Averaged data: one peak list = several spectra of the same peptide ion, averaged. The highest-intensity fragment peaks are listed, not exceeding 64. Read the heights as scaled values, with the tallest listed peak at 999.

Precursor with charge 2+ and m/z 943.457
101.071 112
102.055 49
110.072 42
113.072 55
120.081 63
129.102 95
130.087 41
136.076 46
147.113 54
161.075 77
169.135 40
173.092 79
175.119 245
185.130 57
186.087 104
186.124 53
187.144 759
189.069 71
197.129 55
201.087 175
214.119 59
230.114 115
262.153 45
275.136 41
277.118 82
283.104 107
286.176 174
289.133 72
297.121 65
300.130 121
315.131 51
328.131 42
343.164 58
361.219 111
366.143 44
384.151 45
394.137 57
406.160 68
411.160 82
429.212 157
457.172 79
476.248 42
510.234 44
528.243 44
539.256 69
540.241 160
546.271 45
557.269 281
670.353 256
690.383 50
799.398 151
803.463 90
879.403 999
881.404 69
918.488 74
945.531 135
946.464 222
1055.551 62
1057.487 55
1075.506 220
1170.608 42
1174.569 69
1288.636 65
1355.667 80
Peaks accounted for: 175.119 = y1, 262.153 = y2, 361.219 = y3, 476.248 = y4, 690.383 = y6, 803.463 = y7, 918.488 = y8, 1055.551 = y9, 1355.667 = y12, 189.069 = b2, 161.075 = a2, 101.071 = immonium Q, 102.055 = immonium E, 110.072 = immonium H
Sequence: GMTQLGENHDITLDVSR (confidence 90%)
Bonds covered: 10 of 16 | Taxon: Escherichia coli

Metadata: The sample derives from Escherichia coli. Fragmentation = HCD.